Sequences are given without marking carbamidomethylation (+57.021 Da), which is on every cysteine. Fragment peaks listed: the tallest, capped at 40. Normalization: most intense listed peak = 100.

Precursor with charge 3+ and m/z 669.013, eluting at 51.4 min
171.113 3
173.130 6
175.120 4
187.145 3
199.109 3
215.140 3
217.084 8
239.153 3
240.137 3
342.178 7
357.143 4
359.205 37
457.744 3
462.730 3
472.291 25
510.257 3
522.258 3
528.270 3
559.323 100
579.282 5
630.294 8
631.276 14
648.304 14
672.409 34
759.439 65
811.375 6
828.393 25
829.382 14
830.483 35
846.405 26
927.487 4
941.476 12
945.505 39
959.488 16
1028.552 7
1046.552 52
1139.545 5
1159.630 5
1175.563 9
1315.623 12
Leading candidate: QKEFDPTITDASLSLPSR
Certainty: firm, 99%
Modified residues: none | Monoisotopic mass: 2004.0164 Da | Backbone bonds with an ion: 11 of 17 | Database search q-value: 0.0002 | Organism: Homo sapiens | Observed mass: 2004.017 Da
Peak assignments: 171.113 is internal-PT-CO | 175.120 is y1 | 187.145 is internal-TI-CO | 199.109 is internal-PT | 215.140 is internal-TI | 217.084 is internal-TD | 239.153 is b2-H2O | 240.137 is b2-NH3 | 342.178 is y3-NH3 | 359.205 is y3 | 472.291 is y4 | 522.258 is b9-NH3 2+ | 528.270 is internal-PTITD | 559.323 is y5 | 579.282 is b10-H2O 2+ | 630.294 is b5-H2O | 631.276 is b5-NH3 | 648.304 is b5 | 672.409 is y6 | 759.439 is y7 | 828.393 is b7-H2O | 829.382 is b7-NH3 | 830.483 is y8 | 846.405 is b7 | 927.487 is y9-H2O | 941.476 is b8-H2O | 945.505 is y9 | 959.488 is b8 | 1028.552 is y10-H2O | 1046.552 is y10 | 1159.630 is y11 | 1175.563 is b10 | 1315.623 is b12-H2O

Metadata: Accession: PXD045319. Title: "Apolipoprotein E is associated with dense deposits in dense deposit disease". Organism: Homo sapiens. Sample conditions: material: laser-microdissected glomeruli (FFPE kidney biopsy); clinical group: C3 glomerulonephritis. The peptides come from proteins digested with trypsin.